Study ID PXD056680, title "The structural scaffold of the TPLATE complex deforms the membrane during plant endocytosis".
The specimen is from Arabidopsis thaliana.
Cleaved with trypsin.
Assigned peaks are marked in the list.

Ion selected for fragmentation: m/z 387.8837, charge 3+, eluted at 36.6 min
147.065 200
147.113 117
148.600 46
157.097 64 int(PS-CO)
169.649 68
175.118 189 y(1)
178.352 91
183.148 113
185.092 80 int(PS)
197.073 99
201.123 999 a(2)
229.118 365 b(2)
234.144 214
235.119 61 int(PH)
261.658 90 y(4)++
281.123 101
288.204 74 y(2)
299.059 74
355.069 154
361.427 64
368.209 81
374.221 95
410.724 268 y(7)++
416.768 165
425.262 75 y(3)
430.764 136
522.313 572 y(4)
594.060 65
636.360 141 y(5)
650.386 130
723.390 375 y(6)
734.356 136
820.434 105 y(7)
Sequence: DLLPSNPHLR [confident, 99%]
Theoretical neutral mass: 1160.6302 Da
Mass error: -0.8 ppm
Share of listed intensity explained: 62%
Order not shown by the fragments: D1-L2